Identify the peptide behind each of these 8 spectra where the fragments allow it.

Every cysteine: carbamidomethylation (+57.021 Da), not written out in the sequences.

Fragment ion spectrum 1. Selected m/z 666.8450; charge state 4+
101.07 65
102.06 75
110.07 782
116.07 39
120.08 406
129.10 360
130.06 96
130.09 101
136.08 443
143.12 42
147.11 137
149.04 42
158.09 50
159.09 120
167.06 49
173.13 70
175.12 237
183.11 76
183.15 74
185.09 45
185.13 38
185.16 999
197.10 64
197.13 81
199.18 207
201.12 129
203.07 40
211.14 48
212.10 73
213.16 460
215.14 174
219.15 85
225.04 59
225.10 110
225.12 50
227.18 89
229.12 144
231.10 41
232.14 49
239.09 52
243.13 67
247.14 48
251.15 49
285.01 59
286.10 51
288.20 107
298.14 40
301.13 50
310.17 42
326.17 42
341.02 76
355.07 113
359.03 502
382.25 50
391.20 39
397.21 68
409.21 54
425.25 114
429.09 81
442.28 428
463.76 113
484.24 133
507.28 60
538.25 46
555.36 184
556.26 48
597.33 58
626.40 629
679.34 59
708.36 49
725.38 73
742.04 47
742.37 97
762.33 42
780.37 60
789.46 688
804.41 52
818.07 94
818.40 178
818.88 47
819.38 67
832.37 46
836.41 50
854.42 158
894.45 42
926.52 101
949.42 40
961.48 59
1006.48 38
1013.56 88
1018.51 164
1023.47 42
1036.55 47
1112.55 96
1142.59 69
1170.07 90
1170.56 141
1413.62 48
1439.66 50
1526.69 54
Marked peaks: y1 at 175.12, y2 at 232.14, y4 at 442.28, y5 at 555.36, y6 at 626.40, y7 at 789.46, y8 at 926.52, y8++ at 463.76, y9++ at 507.28, y10 at 1142.59, y16++ at 1018.51, y16+++ at 679.34, y18++ at 1112.55, y18+++ at 742.04, y19++ at 1170.07, y19+++ at 780.37, y20+++ at 818.07, b2 at 213.16, y1-NH3 at 158.09, y4-NH3 at 425.25, y15-NH3++ at 961.48, a2 at 185.16, internal-LP-CO at 183.15, internal-AL at 185.13, internal-SH-CO at 197.10, internal-LI-CO at 199.18, internal-ID-CO at 201.12, internal-DS at 203.07, internal-LP at 211.14, internal-SH at 225.10, internal-LI at 227.18, internal-ID at 229.12, internal-HY at 301.13, imm. Q at 101.07, imm. E at 102.06, imm. H at 110.07, imm. Y at 136.08, imm. W at 159.09, y18+++ isotope at 742.37, y20+++ isotope at 818.40, y19++ isotope at 1170.56
First choice: VLIDSTPYRQWYESHYALPLGR
Estimated confidence: 99%
PTMs: none

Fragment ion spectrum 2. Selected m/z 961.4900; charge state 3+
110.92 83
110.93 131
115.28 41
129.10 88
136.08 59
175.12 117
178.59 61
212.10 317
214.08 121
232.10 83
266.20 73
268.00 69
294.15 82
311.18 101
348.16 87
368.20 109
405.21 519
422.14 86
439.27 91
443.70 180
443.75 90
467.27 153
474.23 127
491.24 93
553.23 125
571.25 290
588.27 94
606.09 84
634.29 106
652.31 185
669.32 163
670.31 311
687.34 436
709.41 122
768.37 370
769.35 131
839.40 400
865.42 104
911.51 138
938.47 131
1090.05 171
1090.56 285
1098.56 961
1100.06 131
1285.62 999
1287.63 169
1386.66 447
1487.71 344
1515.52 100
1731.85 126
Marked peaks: y1 at 175.12, y3 at 405.21, y7 at 839.40, y8 at 938.47, y11 at 1285.62, y12 at 1386.66, y13 at 1487.71, imm. Y at 136.08
First choice: GKVEIIANDQGNRTTPSYVAFTDTER
Estimated confidence: 90%
PTMs: none

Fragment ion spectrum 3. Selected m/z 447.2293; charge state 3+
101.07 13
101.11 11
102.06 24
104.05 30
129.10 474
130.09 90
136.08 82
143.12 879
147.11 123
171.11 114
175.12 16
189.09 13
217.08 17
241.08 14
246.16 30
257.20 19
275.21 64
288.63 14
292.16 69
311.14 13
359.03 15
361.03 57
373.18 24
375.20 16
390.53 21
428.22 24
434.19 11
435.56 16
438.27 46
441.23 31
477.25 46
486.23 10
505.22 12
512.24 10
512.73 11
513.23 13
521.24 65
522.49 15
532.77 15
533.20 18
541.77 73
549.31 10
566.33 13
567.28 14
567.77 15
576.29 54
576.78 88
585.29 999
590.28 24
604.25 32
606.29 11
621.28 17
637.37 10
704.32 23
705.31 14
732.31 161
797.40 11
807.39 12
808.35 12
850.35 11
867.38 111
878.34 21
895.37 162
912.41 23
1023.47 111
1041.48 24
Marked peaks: y1 at 147.11, y2 at 275.21, y3 at 438.27, y4 at 566.33, y5 at 637.37, y6 at 797.40, y7++ at 477.25, y8++ at 541.77, y9++ at 585.29, y9+++ at 390.53, y10+++ at 428.22, b2 at 171.11, y1-H2O at 129.10, y1-NH3 at 130.09, y2-H2O at 257.20, y4-NH3 at 549.31, y8-H2O++ at 532.77, y9-H2O++ at 576.29, y9-NH3++ at 576.78, a2 at 143.12, precursor-H2O+++ at 441.23, internal-SE-CO at 189.09, internal-SE at 217.08, internal-YK at 292.16, internal-SER at 373.18, imm. Q at 101.07, imm. K at 101.11, imm. E at 102.06, imm. Y at 136.08
First choice: GLSERCAQYKK
Estimated confidence: 90%
PTMs: only the fixed ones

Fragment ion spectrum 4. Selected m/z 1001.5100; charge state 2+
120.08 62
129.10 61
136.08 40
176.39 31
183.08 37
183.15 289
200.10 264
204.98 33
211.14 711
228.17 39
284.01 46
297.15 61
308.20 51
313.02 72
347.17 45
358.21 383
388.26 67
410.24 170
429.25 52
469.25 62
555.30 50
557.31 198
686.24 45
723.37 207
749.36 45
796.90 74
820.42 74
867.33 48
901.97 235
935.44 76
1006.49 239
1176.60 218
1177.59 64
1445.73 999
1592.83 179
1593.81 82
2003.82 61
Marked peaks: y3 at 388.26, y7 at 820.42, y8 at 935.44, y9 at 1006.49, y11 at 1176.60, y14 at 1445.73, y14++ at 723.37, y15++ at 796.90, y17++ at 901.97, b2 at 200.10, b3 at 297.15, b4 at 410.24, b5 at 557.31, y1-H2O at 129.10, b2-NH3 at 183.08, internal-PL-CO at 183.15, internal-PL at 211.14, internal-PLF at 358.21, imm. F at 120.08
First choice: AQPLFPTAGLADMTAELQK
Estimated confidence: 90%
PTMs: none

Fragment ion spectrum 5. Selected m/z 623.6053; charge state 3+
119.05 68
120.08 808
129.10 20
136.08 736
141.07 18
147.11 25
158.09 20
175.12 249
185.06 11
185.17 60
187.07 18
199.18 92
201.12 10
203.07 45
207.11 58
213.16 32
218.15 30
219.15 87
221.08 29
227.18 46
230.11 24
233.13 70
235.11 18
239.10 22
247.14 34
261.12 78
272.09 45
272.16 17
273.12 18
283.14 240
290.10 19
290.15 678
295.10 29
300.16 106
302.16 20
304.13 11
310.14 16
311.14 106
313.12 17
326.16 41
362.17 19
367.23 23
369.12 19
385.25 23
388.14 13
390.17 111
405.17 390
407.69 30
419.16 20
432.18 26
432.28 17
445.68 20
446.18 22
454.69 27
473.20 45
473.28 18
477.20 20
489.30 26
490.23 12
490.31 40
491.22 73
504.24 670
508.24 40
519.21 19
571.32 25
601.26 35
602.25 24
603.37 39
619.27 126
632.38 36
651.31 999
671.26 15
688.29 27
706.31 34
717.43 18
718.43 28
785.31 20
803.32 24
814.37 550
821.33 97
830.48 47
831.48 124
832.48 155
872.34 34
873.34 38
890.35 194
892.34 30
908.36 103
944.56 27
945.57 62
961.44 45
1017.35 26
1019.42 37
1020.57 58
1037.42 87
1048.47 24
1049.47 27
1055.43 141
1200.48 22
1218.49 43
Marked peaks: y1 at 175.12, y2 at 290.15, y3 at 405.17, y4 at 504.24, y5 at 651.31, y5++ at 326.16, y6 at 814.37, y6++ at 407.69, y7 at 961.44, y8 at 1048.47, b2 at 261.12, b3 at 390.17, b4 at 491.22, b5 at 619.27, b6 at 706.31, b7 at 821.33, b8 at 908.36, b9 at 1055.43, b10 at 1218.49, y1-NH3 at 158.09, y2-NH3 at 273.12, y3-NH3 at 388.14, b4-H2O at 473.20, b5-H2O at 601.26, b5-NH3 at 602.25, b6-H2O at 688.29, b7-H2O at 803.32, b8-H2O at 890.35, b9-H2O at 1037.42, b10-H2O at 1200.48, a2 at 233.13, a3 at 362.17, internal-SD-H2O at 185.06, internal-SD at 203.07, internal-SF-CO at 207.11, internal-FV-CO at 219.15, internal-TQ at 230.11, internal-SF at 235.11, internal-FV at 247.14, internal-FY-CO at 283.14, internal-FY at 311.14, internal-TQSD at 432.18, internal-FVDD at 477.20, imm. F at 120.08, imm. Y at 136.08, y8 isotope at 1049.47
First choice: PYETQSDSFYFVDDR
Estimated confidence: 99%
PTMs: none

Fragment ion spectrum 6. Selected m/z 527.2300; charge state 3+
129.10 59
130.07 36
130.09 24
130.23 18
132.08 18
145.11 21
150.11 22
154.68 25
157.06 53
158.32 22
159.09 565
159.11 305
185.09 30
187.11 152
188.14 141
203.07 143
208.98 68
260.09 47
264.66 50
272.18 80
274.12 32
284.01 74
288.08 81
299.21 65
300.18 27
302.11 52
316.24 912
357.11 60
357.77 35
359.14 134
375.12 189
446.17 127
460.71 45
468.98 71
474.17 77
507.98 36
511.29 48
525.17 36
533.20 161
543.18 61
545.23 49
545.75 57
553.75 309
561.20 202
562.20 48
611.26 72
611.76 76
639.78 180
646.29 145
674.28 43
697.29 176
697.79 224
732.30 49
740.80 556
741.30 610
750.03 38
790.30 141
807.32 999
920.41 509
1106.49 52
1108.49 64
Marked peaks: y7 at 920.41, y7++ at 460.71, y8 at 1106.49, y8++ at 553.75, y9++ at 611.26, y10++ at 639.78, y11++ at 697.29, y12++ at 740.80, b2 at 187.11, b5 at 474.17, y6-NH3 at 790.30, y8-NH3++ at 545.23, y12-NH3++ at 732.30, a2 at 159.11, imm. W at 159.09, y9++ isotope at 611.76, y11++ isotope at 697.79, y12++ isotope at 741.30
First choice: VSDGDWICPDKKC
Estimated confidence: 90%
PTMs: only the fixed ones

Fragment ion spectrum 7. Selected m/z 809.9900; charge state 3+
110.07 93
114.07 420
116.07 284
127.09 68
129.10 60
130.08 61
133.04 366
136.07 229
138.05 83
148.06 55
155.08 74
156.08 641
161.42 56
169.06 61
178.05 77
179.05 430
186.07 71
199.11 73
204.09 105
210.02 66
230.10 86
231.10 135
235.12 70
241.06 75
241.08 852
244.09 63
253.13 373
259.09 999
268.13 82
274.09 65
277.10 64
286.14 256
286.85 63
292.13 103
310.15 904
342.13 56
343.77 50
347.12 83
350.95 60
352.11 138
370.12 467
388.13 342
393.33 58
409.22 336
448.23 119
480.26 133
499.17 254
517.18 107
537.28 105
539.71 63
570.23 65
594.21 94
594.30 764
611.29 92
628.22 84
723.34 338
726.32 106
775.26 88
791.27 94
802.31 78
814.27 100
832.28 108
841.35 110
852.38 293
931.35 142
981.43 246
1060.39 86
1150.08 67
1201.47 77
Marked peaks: y1 at 156.08, y2 at 253.13, y3 at 310.15, y4 at 409.22, y5 at 480.26, y6 at 537.28, y7 at 594.30, y8 at 723.34, y9 at 852.38, y10 at 981.43, b2 at 259.09, b3 at 388.13, b4 at 517.18, b6 at 775.26, b7 at 832.28, b8 at 931.35, b9 at 1060.39, y2-H2O at 235.12, b2-H2O at 241.08, b3-H2O at 370.12, b4-H2O at 499.17, b5-H2O at 628.22, b7-H2O at 814.27, a2 at 231.10, internal-GP-CO at 127.09, internal-GP at 155.08, internal-EGG at 244.09, internal-EGV-H2O at 268.13, internal-EGV at 286.14, imm. H at 110.07
First choice: EEEEEEGVEEEEEEEGGAVGPH
Estimated confidence: 99%
PTMs: none

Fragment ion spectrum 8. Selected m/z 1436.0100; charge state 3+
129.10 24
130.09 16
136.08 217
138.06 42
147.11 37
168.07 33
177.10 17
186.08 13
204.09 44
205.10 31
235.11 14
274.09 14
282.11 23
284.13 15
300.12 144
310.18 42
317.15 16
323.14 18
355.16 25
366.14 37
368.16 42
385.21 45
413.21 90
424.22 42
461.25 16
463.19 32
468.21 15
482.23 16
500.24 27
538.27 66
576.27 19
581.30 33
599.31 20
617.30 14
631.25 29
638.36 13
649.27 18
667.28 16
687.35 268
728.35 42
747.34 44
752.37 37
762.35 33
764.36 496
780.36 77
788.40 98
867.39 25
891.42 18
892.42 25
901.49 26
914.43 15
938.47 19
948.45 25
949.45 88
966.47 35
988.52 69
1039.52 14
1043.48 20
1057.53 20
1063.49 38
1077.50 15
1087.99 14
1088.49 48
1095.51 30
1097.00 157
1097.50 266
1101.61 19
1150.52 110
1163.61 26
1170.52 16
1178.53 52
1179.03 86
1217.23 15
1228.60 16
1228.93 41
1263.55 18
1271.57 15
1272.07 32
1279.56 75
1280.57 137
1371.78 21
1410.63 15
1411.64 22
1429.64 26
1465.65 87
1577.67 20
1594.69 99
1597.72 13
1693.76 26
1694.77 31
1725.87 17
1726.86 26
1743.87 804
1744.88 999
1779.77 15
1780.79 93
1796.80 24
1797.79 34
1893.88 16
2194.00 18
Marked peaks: y1 at 147.11, y2 at 310.18, y3 at 424.22, y4 at 538.27, y6 at 764.36, y7 at 892.42, y8 at 949.45, y9 at 1063.49, y10 at 1150.52, y11 at 1279.56, y12 at 1465.65, y13 at 1594.69, y14 at 1693.76, y1-H2O at 129.10, y1-NH3 at 130.09, y6-NH3 at 747.34, y13-NH3 at 1577.67, b15-H2O at 1744.88, internal-PSD-H2O at 282.11, internal-PSD at 300.12, internal-QPE at 355.16, internal-GFY at 368.16, internal-PSDI at 413.21, internal-YPSD at 463.19, imm. Y at 136.08, y14 isotope at 1694.77
First choice: EEMTKN[Deamidated]QVSLTCLVKGFYPSDIAVEWESNGQPENNYK
Estimated confidence: 55%
Runners-up: EEMTKNQ[Deamidated]VSLTCLVKGFYPSDIAVEWESNGQPENNYK, probability 25%; EEMTKNQVSLTCLVKGFYPSDIAVEWESNGQPENNYK at M+1, probability 10%

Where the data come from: Sample from Homo sapiens. These are HCD spectra.